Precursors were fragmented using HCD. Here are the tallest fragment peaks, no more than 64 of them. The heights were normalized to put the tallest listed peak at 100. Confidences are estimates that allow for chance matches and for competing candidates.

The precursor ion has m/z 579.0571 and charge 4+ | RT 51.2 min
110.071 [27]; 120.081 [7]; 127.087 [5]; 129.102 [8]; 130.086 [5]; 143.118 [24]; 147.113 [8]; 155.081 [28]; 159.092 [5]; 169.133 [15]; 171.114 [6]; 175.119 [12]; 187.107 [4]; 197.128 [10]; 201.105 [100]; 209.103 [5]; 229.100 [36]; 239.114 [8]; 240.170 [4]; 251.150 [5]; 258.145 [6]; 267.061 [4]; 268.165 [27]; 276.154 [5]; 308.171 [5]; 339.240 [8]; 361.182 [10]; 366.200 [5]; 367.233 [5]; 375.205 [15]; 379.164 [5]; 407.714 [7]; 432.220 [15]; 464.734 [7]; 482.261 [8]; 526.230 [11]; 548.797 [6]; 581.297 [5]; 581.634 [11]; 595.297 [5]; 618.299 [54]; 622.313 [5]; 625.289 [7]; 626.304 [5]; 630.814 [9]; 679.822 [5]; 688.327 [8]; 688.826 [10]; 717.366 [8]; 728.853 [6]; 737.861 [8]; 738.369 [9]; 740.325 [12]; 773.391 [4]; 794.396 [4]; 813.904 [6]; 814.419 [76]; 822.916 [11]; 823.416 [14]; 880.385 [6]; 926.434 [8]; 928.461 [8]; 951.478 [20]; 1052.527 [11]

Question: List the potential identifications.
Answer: GKC[Carbamidomethyl]ILPGLVDAHTHPVWAGER 90%

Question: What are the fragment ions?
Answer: {"immonium H": 110.071, "immonium W": 159.092, "y1+": 175.119, "int LPG": 268.165, "y3+": 361.182, "int PGLV": 367.233, "y7++": 407.714, "y4+": 432.220, "int PGLVD": 482.261, "y16+++": 581.297, "y10++": 595.297, "y5+": 618.299, "y11++": 630.814, "y12-NH3++": 679.822, "y12++": 688.327, "y12++ M+1": 688.826, "y6+": 717.366, "y13-H2O++": 728.853, "y13++": 737.861, "y13++ M+1": 738.369, "y14++": 794.396, "y15-H2O++": 813.904, "y7+": 814.419, "y15++": 822.916, "y15++ M+1": 823.416, "y8+": 951.478, "y9+": 1052.527}

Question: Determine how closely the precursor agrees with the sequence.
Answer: The error is +6.3 ppm, given a calculated m/z of 579.0535.